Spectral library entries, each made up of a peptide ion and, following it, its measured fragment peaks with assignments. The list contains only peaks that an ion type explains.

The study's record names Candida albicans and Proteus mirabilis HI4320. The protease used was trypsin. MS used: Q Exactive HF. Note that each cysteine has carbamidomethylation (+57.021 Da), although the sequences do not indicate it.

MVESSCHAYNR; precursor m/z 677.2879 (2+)
1222.516/4.6 [y10]|1123.456/23.9 [y9]|1105.439/4.2 [y9-H2O]|
994.414/23.5 [y8]|907.385/14.4 [y7]|820.347/10.9 [y6]|
660.324/18.5 [y5]|643.298/3.1 [y5-NH3]|523.264/22.3 [y4]|
506.233/2.4 [y4-NH3]|497.719/3.0 [y8^2]|456.165/2.9 [internal SCHA]|
452.225/13.9 [y3]|360.159/4.4 [b3]|289.161/4.8 [y2]|
272.136/5.7 [y2-NH3]|231.116/23.6 [b2]|229.117/4.0 [internal VE]|
203.121/100.0 [a2]|201.124/3.9 [internal VE-CO]|175.119/13.3 [y1]|
136.075/4.8 [immonium Y]
Probability correct: 0.99

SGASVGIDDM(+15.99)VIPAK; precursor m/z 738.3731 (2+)
477.163/16.1 [internal DDM(+15.99)V]|428.290/9.1 [y4]|384.189/15.3 [b5-H2O]|
378.095/15.2 [internal DDM(+15.99)]|362.138/13.6 [internal DM(+15.99)V]|315.203/100.0 [y3]|
303.130/14.3 [b4]|285.118/40.5 [b4-H2O]|218.150/15.3 [y2]|
216.098/25.7 [b3]|200.141/11.7 [y2-H2O]|198.087/8.9 [b3-H2O]|
147.113/34.0 [y1]|145.061/33.6 [b2]|130.087/19.2 [y1-NH3]|
129.103/39.2 [y1-H2O]
Probability correct: 0.99

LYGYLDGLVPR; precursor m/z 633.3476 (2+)
989.539/31.7 [y9]|932.525/4.1 [y8]|769.452/19.2 [y7]|
656.370/18.0 [y6]|541.347/52.1 [y5]|371.240/5.4 [y3]|
334.175/10.5 [b3]|286.138/4.6 [internal LDG]|277.155/10.3 [b2]|
272.173/15.5 [y2]|255.146/15.4 [y2-NH3]|249.160/37.5 [a2]|
221.091/7.1 [internal YG]|193.096/4.1 [internal YG-CO]|175.119/11.7 [y1]|
171.111/4.3 [internal GL]|136.076/100.0 [immonium Y]
Probability correct: 0.99

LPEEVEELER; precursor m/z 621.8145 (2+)
1129.545/24.3 [y9]|1032.482/100.0 [y8]|1014.468/16.5 [y8-H2O]|
903.441/83.3 [y7]|885.432/17.2 [y7-H2O]|774.398/63.1 [y6]|
675.330/58.9 [y5]|565.270/10.1 [y9^2]|546.288/35.7 [y4]|
455.214/9.3 [internal PEEV]|417.246/23.2 [y3]|358.161/11.0 [internal EEV]|
356.144/49.1 [internal PEE]|211.143/19.7 [b2]|183.150/28.2 [a2]|
175.119/72.8 [y1]|158.093/13.3 [y1-NH3]
Probability correct: 0.99